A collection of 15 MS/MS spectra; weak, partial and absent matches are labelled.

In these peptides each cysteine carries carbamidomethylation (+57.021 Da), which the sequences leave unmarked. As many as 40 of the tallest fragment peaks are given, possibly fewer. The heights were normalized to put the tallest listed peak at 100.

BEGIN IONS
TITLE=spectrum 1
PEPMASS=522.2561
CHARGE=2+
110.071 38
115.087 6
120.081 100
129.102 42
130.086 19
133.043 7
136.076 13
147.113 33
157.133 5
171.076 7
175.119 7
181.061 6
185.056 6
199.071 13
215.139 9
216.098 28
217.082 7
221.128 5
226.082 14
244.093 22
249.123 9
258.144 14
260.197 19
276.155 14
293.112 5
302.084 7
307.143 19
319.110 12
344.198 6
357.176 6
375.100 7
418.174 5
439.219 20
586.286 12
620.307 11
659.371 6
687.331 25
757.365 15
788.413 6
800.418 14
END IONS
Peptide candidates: {"NEITFYEK": "secure, 98%"}
Chemical formula: C48H70N10O16; Precursor mass error: +0.5 ppm; Intensity explained: 66%; Bonds covered: 6 of 7
Fragment annotation:
120.081  immonium F
129.102  y_1-H2O
130.086  y_1-NH3
136.076  immonium Y
147.113  y_1
215.139  internal IT
216.098  a_2
221.128  internal TF-CO
226.082  b_2-H2O
244.093  b_2
249.123  internal TF
258.144  y_2-H2O
276.155  y_2
293.112  internal YE
357.176  b_3
439.219  y_3
586.286  y_4
687.331  y_5
800.418  y_6

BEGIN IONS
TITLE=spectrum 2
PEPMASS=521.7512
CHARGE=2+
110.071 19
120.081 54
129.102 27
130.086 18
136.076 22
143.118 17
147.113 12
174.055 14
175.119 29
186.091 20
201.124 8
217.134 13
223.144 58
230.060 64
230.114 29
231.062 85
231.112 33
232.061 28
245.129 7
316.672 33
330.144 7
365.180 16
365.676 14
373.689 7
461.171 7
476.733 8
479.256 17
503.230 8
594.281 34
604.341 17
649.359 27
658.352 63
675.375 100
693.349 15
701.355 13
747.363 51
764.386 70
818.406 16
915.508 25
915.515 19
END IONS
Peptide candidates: no reliable match

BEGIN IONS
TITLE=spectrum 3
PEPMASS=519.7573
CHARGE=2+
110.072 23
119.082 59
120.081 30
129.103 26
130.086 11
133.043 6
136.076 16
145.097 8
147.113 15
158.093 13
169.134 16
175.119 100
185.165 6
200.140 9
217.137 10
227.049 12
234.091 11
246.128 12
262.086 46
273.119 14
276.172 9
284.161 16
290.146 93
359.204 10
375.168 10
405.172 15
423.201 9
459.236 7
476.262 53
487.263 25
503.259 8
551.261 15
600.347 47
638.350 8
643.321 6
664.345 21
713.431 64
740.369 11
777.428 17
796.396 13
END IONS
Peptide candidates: {"TCLLQTM(ox)R": "probable, 85%", "another sequence or form": "outside chance, 15%"}
Chemical formula: C41H75N13O14S2; Precursor mass error: +0.3 ppm; Intensity explained: 44%; Bonds covered: 5 of 7; Protein: Lysine-specific demethylase 6A isoform X1 (LOC118279250, A0A9R0DX30); Taxon: Spodoptera frugiperda
Fragment annotation:
133.043  immonium C(cam)
158.093  y_1-NH3
175.119  y_1
234.091  a_2
262.086  b_2
359.204  y_3-CH4SO
375.168  b_3
423.201  y_3
487.263  y_4-CH4SO
551.261  y_4
600.347  y_5-CH4SO
664.345  y_5
713.431  y_6-CH4SO
777.428  y_6

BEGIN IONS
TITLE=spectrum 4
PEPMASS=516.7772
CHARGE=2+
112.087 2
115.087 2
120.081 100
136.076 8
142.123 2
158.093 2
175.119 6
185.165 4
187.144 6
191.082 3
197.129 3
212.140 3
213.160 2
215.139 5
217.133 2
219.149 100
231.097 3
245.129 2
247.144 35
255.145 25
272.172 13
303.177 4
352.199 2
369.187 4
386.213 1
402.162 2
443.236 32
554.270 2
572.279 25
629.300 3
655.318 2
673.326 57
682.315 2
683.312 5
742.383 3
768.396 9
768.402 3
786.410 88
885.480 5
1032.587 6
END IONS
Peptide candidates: no peptide assigned

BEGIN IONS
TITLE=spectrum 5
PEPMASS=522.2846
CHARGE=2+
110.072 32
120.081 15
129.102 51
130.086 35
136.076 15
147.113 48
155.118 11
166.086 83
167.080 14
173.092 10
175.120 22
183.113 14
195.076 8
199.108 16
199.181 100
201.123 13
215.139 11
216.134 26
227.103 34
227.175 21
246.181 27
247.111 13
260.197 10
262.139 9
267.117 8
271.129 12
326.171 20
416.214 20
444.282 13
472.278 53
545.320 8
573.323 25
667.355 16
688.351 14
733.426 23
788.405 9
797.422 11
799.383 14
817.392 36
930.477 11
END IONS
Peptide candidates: {"LLEDTPEVK": "secure, 99%"}
Chemical formula: C46H78N10O17; Precursor mass error: +0.0 ppm; Intensity explained: 54%; Bonds covered: 7 of 8; Protein: SFRICE_007716 (SFRICE_007716, A0A2H1VG12); Taxon: Spodoptera frugiperda
Fragment annotation:
129.102  y_1-H2O
130.086  y_1-NH3
147.113  y_1
199.108  internal TP
199.181  a_2
227.103  internal PE
227.175  b_2
246.181  y_2
326.171  internal PEV
472.278  y_4
573.323  y_5
688.351  y_6
799.383  y_7-H2O
817.392  y_7
930.477  y_8

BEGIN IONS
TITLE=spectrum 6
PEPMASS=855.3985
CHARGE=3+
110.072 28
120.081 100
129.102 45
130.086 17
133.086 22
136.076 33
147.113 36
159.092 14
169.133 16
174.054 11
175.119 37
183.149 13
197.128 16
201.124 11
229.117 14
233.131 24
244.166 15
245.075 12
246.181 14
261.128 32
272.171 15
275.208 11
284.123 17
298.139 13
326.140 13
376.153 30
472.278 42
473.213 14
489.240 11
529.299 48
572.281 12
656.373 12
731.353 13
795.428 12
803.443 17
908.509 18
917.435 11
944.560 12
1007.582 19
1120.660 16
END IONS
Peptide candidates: no peptide assigned

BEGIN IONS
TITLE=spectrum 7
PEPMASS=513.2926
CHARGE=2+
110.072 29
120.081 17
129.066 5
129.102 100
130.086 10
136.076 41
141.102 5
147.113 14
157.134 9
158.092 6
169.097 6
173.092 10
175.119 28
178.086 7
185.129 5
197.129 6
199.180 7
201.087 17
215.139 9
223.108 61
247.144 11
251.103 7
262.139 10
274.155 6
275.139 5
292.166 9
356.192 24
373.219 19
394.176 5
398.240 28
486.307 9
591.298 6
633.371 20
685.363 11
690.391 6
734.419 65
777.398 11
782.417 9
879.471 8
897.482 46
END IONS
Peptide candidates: {"KYTFLPTR": "secure, 99%"}
Chemical formula: C49H76N12O12; Precursor mass error: +0.1 ppm; Intensity explained: 43%; Bonds covered: 6 of 7
Fragment annotation:
120.081  immonium F
136.076  immonium Y
158.092  y_1-NH3
175.119  y_1
274.155  b_2-H2O
275.139  b_2-NH3
292.166  b_2
356.192  y_3-NH3
373.219  y_3
486.307  y_4
633.371  y_5
734.419  y_6
879.471  y_7-H2O
897.482  y_7

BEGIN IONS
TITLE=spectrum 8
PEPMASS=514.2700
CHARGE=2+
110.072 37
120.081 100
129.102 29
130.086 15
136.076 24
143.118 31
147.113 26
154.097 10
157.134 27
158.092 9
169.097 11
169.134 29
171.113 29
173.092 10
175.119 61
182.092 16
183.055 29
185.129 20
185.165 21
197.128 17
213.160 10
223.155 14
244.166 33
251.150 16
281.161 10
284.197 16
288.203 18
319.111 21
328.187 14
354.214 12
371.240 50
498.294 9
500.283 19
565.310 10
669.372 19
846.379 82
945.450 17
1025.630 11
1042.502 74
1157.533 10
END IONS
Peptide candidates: no reliable match

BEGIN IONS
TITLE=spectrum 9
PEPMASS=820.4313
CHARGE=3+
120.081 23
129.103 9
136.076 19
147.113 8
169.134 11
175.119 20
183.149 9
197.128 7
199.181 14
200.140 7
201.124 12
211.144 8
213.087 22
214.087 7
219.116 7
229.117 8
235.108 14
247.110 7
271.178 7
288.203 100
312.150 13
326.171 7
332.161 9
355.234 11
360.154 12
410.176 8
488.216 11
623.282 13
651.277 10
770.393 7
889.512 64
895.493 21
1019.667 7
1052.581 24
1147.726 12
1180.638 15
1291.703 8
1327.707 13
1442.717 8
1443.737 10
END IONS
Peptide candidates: no peptide assigned

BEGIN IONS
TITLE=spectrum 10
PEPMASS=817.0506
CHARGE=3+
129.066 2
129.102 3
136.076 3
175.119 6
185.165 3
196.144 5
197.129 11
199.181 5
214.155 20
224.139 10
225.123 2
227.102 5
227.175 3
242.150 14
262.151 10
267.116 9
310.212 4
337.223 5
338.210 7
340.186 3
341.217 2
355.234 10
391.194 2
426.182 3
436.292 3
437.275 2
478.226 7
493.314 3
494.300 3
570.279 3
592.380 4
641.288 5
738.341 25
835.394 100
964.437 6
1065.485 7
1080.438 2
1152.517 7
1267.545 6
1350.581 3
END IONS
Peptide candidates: unidentified

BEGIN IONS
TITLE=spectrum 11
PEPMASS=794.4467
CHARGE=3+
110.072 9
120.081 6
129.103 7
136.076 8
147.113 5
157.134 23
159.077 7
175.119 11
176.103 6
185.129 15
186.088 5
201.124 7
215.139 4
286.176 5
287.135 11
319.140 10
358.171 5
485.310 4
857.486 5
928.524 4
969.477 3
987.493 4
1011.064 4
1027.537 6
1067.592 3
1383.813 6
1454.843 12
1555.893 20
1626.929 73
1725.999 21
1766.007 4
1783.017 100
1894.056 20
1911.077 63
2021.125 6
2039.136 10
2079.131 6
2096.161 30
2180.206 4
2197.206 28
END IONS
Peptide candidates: unidentified

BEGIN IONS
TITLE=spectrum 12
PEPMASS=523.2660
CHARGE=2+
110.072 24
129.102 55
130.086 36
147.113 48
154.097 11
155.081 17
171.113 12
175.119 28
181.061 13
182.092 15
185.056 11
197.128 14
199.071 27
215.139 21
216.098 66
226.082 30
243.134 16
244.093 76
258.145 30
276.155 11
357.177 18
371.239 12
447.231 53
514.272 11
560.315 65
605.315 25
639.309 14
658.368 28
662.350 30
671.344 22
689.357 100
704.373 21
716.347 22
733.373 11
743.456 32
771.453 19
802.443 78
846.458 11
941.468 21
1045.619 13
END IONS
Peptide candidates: {"NEIELGQSR": "probable, 90%"}
Chemical formula: C42H72N14O17; Precursor mass error: -2.4 ppm; Intensity explained: 50%; Bonds covered: 5 of 8
Fragment annotation:
171.113  internal LG
175.119  y_1
215.139  internal EI-CO
216.098  a_2
226.082  b_2-H2O
243.134  internal EI
244.093  b_2
357.177  b_3
447.231  y_4
560.315  y_5
671.344  y_6-H2O
689.357  y_6
802.443  y_7

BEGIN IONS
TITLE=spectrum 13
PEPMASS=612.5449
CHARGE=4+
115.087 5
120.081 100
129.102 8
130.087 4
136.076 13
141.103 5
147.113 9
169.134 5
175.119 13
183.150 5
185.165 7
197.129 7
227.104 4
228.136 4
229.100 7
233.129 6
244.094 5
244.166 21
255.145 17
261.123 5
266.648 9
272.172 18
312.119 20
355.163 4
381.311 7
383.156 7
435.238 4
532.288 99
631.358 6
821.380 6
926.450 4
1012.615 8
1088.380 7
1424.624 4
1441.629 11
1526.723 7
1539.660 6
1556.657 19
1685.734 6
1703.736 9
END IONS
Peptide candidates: unidentified

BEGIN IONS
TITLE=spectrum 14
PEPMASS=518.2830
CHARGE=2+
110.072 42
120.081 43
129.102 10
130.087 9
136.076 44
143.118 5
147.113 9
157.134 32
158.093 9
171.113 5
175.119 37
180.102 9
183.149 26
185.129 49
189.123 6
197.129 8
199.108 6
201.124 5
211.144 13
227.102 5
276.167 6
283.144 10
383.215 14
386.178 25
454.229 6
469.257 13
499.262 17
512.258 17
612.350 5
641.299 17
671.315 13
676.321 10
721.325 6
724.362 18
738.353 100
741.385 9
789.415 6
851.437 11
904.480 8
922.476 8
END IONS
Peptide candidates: none found

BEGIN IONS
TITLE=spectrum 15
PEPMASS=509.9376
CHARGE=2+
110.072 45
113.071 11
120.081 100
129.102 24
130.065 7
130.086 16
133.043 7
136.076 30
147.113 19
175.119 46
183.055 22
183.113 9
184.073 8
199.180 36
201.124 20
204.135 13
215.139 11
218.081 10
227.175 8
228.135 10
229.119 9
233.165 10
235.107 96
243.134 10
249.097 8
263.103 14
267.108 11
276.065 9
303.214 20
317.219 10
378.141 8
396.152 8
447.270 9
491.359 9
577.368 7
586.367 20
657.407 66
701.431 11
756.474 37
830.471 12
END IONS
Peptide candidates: no confident match

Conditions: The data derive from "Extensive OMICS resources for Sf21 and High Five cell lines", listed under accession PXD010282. Organisms in this study: Spodoptera frugiperda and Trichoplusia ni. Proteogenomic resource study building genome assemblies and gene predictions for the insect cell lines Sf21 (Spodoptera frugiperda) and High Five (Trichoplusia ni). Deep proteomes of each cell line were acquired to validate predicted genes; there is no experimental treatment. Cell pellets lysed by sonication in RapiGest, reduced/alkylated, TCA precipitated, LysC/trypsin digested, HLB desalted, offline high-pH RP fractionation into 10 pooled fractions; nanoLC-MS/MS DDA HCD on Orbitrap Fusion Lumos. Proteins were digested with trypsin. These are deconvoluted peaks, so an ion of higher charge, the precursor included, can appear at its 1+ m/z.